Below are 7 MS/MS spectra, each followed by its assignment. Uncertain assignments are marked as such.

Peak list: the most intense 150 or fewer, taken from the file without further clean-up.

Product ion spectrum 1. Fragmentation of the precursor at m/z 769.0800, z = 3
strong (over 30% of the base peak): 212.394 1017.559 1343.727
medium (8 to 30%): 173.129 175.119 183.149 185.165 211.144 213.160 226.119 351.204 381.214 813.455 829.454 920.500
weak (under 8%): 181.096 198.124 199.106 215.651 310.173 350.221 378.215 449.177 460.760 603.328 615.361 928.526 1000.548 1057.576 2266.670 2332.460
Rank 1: QPGLPQPLMPTQPPAHALQQR, high, 90%
PTMs: none; Explained intensity: 63%
Peak assignments: 175.119 -> y(1) | 615.361 -> y(5) | 920.500 -> y(8) | 460.760 -> y(8)++ | 1017.559 -> y(9) | 1343.727 -> y(12) | 226.119 -> b(2) | 1000.548 -> y(9)-NH3 | 378.215 -> b(4)-H2O | 603.328 -> b(6)-H2O | 813.455 -> b(8)-H2O | 198.124 -> a(2) | 181.096 -> internal PT-H2O | 183.149 -> internal LP-CO | 199.106 -> internal PT | 211.144 -> internal LP

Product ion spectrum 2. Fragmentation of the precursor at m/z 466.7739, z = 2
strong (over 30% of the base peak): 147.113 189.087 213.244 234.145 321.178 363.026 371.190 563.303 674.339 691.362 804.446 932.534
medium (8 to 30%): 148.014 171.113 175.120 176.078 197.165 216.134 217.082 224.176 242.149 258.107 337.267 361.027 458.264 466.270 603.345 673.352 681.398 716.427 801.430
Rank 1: KLQELSSK, very high, 98%
PTMs: none; Explained intensity: 51%
Peak assignments: 147.113 -> y(1) | 234.145 -> y(2) | 321.178 -> y(3) | 563.303 -> y(5) | 691.362 -> y(6) | 804.446 -> y(7) | 216.134 -> y(2)-H2O | 673.352 -> y(6)-H2O | 674.339 -> y(6)-NH3 | 224.176 -> b(2)-H2O | 681.398 -> b(6)-H2O | 458.264 -> prec-NH3++ | 242.149 -> internal LQ | 258.107 -> internal QE | 371.190 -> internal LQE

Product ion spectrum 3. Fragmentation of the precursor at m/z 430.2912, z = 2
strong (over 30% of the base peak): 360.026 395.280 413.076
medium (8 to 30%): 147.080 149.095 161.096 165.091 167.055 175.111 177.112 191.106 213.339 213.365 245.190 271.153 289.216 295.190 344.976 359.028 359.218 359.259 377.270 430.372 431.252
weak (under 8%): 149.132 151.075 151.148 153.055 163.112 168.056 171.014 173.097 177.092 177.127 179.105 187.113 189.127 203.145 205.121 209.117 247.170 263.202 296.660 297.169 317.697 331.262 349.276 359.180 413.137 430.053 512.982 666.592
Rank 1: unassigned

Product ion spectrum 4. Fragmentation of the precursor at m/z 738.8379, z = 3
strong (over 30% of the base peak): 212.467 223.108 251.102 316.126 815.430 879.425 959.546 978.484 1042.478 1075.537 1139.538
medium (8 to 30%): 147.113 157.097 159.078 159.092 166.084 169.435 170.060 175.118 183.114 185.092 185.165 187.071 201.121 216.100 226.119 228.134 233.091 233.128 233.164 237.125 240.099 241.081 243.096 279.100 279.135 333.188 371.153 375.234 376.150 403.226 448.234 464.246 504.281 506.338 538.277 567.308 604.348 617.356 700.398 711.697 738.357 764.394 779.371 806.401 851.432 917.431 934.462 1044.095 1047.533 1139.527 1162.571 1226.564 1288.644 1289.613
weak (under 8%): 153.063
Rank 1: no confident match

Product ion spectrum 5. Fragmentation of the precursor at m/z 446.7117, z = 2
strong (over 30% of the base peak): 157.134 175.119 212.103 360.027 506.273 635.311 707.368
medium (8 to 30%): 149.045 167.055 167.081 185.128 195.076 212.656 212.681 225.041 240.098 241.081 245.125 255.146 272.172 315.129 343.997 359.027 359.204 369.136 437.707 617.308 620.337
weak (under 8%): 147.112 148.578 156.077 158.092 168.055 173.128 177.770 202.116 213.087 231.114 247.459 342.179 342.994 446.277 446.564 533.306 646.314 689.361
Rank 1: QEEFSPR, high, 90%
PTMs: none; Explained intensity: 32%
Peak assignments: 175.119 -> y(1) | 272.172 -> y(2) | 359.204 -> y(3) | 506.273 -> y(4) | 635.311 -> y(5) | 158.092 -> y(1)-NH3 | 255.146 -> y(2)-NH3 | 342.179 -> y(3)-NH3 | 245.125 -> y(4)-NH3++ | 617.308 -> y(5)-H2O | 240.098 -> b(2)-H2O | 241.081 -> b(2)-NH3 | 437.707 -> prec-H2O++

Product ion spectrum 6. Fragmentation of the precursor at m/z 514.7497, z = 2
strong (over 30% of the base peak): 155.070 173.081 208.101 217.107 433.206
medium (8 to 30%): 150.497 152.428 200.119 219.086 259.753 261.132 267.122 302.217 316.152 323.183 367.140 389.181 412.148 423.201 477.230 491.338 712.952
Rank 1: unknown

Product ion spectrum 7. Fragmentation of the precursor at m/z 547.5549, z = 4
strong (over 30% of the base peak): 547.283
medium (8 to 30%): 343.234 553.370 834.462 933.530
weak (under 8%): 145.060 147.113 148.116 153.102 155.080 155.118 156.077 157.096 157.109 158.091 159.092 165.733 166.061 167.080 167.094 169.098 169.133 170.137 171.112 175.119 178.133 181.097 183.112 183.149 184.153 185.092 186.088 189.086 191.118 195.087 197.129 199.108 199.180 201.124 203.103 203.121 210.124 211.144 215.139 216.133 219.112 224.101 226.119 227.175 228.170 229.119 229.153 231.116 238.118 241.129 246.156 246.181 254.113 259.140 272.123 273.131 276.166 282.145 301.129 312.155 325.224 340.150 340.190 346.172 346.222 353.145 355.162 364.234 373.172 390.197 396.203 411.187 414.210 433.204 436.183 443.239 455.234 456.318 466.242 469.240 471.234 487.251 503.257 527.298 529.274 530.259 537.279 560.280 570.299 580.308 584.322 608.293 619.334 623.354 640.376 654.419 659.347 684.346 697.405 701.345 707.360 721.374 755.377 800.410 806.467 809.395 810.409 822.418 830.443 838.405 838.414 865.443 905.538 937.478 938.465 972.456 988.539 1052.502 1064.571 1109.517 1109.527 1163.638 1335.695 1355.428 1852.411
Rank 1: unassigned

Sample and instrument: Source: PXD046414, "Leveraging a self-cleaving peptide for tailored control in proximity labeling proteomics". This one is from Homo sapiens. Proteolytic enzyme: trypsin. The measurements were made on Q Exactive HF. Peaks come from MaxQuant's processed lists, in which most multiply charged fragments are given as 1+.